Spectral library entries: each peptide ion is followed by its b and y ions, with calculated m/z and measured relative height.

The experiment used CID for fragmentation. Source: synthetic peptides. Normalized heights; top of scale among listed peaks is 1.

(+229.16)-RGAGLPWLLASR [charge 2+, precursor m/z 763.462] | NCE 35
```
262.151 (0.025) <y2>
333.188 (0.050) <y3>
386.271 (0.225) <b1>
391.248 (0.075) <b6 2+>
443.293 (0.025) <b2>
446.272 (0.062) <y4>
484.287 (0.288) <b7 2+>
514.330 (0.050) <b3>
540.829 (0.800) <b8 2+>
542.319 (0.050) <y10 2+>
559.356 (0.275) <y5>
570.830 (0.025) <y11 2+>
571.351 (0.075) <b4>
597.371 (0.600) <b9 2+>
632.890 (0.500) <b10 2+>
676.406 (0.363) <b11 2+>
684.435 (0.525) <b5>
745.436 (0.675) <y6>
781.488 (0.025) <b6>
842.488 (0.300) <y7>
955.572 (0.062) <y8>
967.568 (0.175) <b7>
1012.594 (0.112) <y9>
1080.652 (0.188) <b8>
1083.631 (0.100) <y10>
1140.652 (1.000) <y11>
1193.736 (0.125) <b9>
1264.773 (0.100) <b10>
1351.805 (0.288) <b11>
```

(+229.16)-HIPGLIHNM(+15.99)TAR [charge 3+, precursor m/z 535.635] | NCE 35
```
317.697 (0.060) <b4 2+>
347.204 (0.010) <y3>
367.229 (0.030) <b1>
373.174 (0.120) <y6 2+>
374.239 (0.120) <b5 2+>
429.716 (0.060) <y7 2+>
430.781 (0.050) <b6 2+>
480.313 (0.110) <b2>
486.258 (0.030) <y8 2+>
494.239 (0.030) <y4>
499.311 (0.080) <b7 2+>
514.769 (1.000) <y9 2+>
556.332 (0.040) <b8 2+>
563.295 (0.070) <y10 2+>
577.366 (0.020) <b3>
608.282 (0.190) <y5>
619.837 (0.040) <y11 2+>
629.850 (0.020) <b9 2+>
634.387 (0.030) <b4>
680.374 (0.020) <b10 2+>
715.892 (0.020) <b11 2+>
745.341 (0.110) <y6>
747.471 (0.110) <b5>
858.425 (0.020) <y7>
860.556 (0.120) <b6>
```

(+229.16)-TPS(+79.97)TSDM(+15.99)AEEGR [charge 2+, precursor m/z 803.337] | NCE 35
```
232.140 (0.070) <y2>
331.218 (0.700) <b1>
354.653 (0.010) <y6 2+>
361.183 (0.200) <y3>
428.271 (0.040) <b2>
490.226 (0.080) <y4>
561.263 (0.110) <y5>
589.705 (0.060) <y10 2+>
595.269 (0.040) <b3>
638.232 (0.040) <y11 2+>
696.317 (0.070) <b4>
708.298 (1.000) <y6>
783.349 (0.080) <b5>
823.325 (0.100) <y7>
898.376 (0.450) <b6>
910.357 (0.160) <y8>
1011.405 (0.570) <y9>
1045.411 (0.030) <b7>
1116.448 (0.040) <b8>
1178.403 (0.370) <y10>
1245.491 (0.090) <b9>
1275.456 (0.510) <y11>
1374.533 (0.100) <b10>
1431.555 (0.020) <b11>
```

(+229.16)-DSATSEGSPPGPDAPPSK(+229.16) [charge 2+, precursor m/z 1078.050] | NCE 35
```
345.197 (0.060) <b1>
376.276 (0.090) <y1>
432.229 (0.030) <b2>
463.308 (0.020) <y2>
503.266 (0.040) <b3>
560.361 (0.120) <y3>
596.332 (0.090) <y10 2+>
604.314 (0.040) <b4>
639.848 (0.020) <y11 2+>
657.413 (0.590) <y4>
691.346 (0.060) <b5>
728.450 (0.920) <y5>
820.389 (0.230) <b6>
826.920 (0.010) <y15 2+>
843.477 (0.010) <y6>
877.410 (0.140) <b7>
905.955 (0.020) <y17 2+>
940.530 (0.120) <y7>
964.442 (1.000) <b8>
997.552 (0.120) <y8>
1061.495 (0.100) <b9>
1094.604 (0.090) <y9>
1191.657 (0.840) <y10>
1215.569 (0.070) <b11>
1278.689 (0.030) <y11>
1335.711 (0.130) <y12>
1427.649 (0.670) <b13>
1464.753 (0.010) <y13>
1498.686 (0.380) <b14>
1551.785 (0.050) <y14>
1595.739 (0.030) <b15>
1652.833 (0.030) <y15>
1723.870 (0.010) <y16>
1779.823 (0.030) <b17>
1810.902 (0.040) <y17>
```

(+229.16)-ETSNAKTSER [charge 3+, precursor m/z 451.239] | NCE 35
```
175.119 (0.120) <y1>
246.624 (0.010) <y4 2+>
304.162 (0.030) <y2>
310.672 (0.090) <y5 2+>
346.190 (0.090) <y6 2+>
359.213 (0.060) <b1>
391.194 (0.220) <y3>
403.212 (0.030) <y7 2+>
430.737 (0.050) <b6 2+>
460.260 (0.060) <b2>
481.261 (0.070) <b7 2+>
492.241 (1.000) <y4>
497.252 (0.070) <y9 2+>
547.292 (0.100) <b3>
589.299 (0.100) <b9 2+>
620.336 (0.180) <y5>
661.335 (0.310) <b4>
691.373 (0.040) <y6>
732.373 (0.410) <b5>
860.468 (0.020) <b6>
```

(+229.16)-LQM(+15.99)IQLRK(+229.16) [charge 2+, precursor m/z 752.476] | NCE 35
```
343.254 (0.190) <b1>
376.276 (0.540) <y1>
443.805 (0.040) <y5 2+>
471.313 (0.160) <b2>
517.323 (0.030) <y6 2+>
532.377 (0.150) <y2>
564.842 (0.190) <b7 2+>
581.352 (0.150) <y7 2+>
618.348 (0.110) <b3>
645.461 (0.200) <y3>
731.432 (1.000) <b4>
773.519 (0.220) <y4>
859.491 (0.050) <b5>
886.604 (0.110) <y5>
972.575 (0.070) <b6>
1033.639 (0.070) <y6>
1128.676 (0.340) <b7>
1161.698 (0.160) <y7>
```

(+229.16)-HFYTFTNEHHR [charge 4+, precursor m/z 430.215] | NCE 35
```
156.593 (0.010) <y2 2+>
175.119 (0.160) <y1>
184.118 (0.020) <b1 2+>
225.122 (0.090) <y3 2+>
257.652 (0.050) <b2 2+>
265.128 (0.010) <y6 3+>
289.643 (0.020) <y4 2+>
312.178 (0.160) <y2>
314.151 (0.030) <y7 3+>
339.184 (0.210) <b3 2+>
346.665 (0.030) <y5 2+>
347.834 (0.020) <y8 3+>
367.229 (0.490) <b1>
397.189 (0.280) <y6 2+>
402.188 (0.150) <y9 3+>
449.237 (0.220) <y3>
451.211 (0.140) <y10 3+>
463.242 (0.050) <b5 2+>
469.561 (0.080) <b9 3+>
470.723 (0.240) <y7 2+>
513.766 (0.030) <b6 2+>
514.298 (0.430) <b2>
515.247 (0.460) <b10 3+>
521.247 (1.000) <y8 2+>
570.787 (0.040) <b7 2+>
578.279 (0.050) <y4>
602.778 (0.320) <y9 2+>
635.309 (0.070) <b8 2+>
676.313 (0.040) <y10 2+>
677.361 (0.030) <b3>
692.322 (0.020) <y5>
703.838 (0.050) <b9 2+>
778.409 (0.010) <b4>
793.370 (0.020) <y6>
```

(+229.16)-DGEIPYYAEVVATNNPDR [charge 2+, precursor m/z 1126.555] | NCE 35
```
345.197 (0.430) <b1>
387.199 (0.020) <y3>
402.219 (0.040) <b2>
501.242 (0.020) <y4>
531.261 (0.450) <b3>
615.284 (0.050) <y5>
644.345 (0.500) <b4>
716.332 (0.080) <y6>
741.398 (0.020) <b5>
787.369 (0.200) <y7>
804.886 (0.010) <y14 2+>
886.438 (0.140) <y8>
904.461 (0.100) <b6>
985.506 (0.180) <y9>
1067.525 (0.130) <b7>
1114.549 (0.040) <y10>
1138.562 (0.040) <b8>
1185.586 (0.150) <y11>
1267.604 (0.140) <b9>
1348.649 (0.140) <y12>
1366.673 (0.130) <b10>
1465.741 (0.140) <b11>
1511.713 (0.050) <y13>
1536.778 (0.060) <b12>
1608.765 (1.000) <y14>
1637.826 (0.020) <b13>
1721.849 (0.130) <y15>
1751.869 (0.020) <b14>
1850.892 (0.010) <y16>
1865.912 (0.050) <b15>
1907.913 (0.810) <y17>
```